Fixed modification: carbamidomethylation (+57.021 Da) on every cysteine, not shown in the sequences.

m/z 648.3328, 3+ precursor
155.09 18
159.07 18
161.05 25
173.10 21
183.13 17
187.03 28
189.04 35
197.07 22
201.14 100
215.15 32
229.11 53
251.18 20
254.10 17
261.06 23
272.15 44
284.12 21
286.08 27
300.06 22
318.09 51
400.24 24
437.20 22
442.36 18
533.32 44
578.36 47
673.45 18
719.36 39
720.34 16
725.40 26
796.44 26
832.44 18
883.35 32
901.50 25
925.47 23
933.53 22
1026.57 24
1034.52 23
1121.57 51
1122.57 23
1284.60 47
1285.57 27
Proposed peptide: VEGMEIYSTTLWHLQK[Label:13C(6)15N(2)]
Conf.: almost certain
Elemental formula: C82[13C]6H135N19[15N]2O26S
Monoisotopic mass: 1941.9750 Da
Matched intensity: 44%
Backbone bonds with an ion: 10 of 15
Order not shown by the fragments: V1-E2, M4-I6, H13-Q15
Fragment matches: 155.09 is y1+, 533.32 is y4+, 719.36 is y5+, 832.44 is y6+, 933.53 is y7+, 1034.52 is y8+, 1121.57 is y9+, 1284.60 is y10+, 229.11 is b2+, 286.08 is b3+, 201.14 is a2+, 159.07 is immonium W, 720.34 is y5+ isotope, 1122.57 is y9+ isotope, 1285.57 is y10+ isotope

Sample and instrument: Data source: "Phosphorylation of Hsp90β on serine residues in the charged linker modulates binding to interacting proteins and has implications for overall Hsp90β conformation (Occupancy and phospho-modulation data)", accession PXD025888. This one is from Homo sapiens. Note that the instrument was Orbitrap Fusion. Low-resolution MS/MS; allow 0.5 m/z on fragment masses.